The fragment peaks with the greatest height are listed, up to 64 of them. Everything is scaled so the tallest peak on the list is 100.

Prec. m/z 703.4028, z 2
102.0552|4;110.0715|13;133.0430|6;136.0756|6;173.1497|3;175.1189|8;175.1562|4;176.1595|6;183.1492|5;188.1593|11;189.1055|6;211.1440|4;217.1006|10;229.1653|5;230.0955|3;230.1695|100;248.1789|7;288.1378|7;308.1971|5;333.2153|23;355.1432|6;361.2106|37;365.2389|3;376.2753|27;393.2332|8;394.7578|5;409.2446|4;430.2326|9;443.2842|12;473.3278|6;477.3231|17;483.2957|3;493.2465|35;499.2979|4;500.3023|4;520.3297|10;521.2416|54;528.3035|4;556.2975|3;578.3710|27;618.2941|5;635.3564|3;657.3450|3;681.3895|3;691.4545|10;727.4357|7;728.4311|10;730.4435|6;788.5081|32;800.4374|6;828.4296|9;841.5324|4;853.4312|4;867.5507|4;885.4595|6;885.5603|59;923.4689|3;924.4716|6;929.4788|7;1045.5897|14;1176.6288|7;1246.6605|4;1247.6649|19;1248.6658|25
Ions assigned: y1 +K[+229.1629] 376.28, y2 +T 477.32, y3 +T 578.37, y4 +L 691.45, y5 +P 788.51, y5++ 394.76, y6 +P 885.56, y6++ 443.28, y7 +C[+57.0215] 1045.59, b1 +[+229.1629]-M 361.21, b2 +C[+57.0215] 521.24, b3 +P 618.29, b5 +PL 828.43, b6 +T 929.48, y6-H2O 867.55, a1 333.22, a2 493.25, a5 800.44, int PL-CO 183.15, int PL 211.14, int PPL 308.20, int C[+57.0215]PP 355.14, int PPLT 409.24, Imm-C(cam) 133.04, whole tag 230.17
Suggested sequence: [+229.1629]-MC[+57.0215]PPLTTK[+229.1629] - 99%
Chemical formula: C56[13C]8H110N12[15N]2O16S2 | Calculated monoisotopic mass: 1404.7875 Da | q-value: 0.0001 | Neutral mass: 1404.791 Da | Order not fixed by the main ion series: none

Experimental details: This one is from Homo sapiens. Sample details: strain: A549; material: cells; time: 3 days after transfection; medium: DMEM with 10% fetal calf serum; mixed conditions: siControl and siKMT9alpha knock-down, 4 replicates each. The enzyme used for digestion was trypsin. MS/MS on Q Exactive, fragmentation by HCD.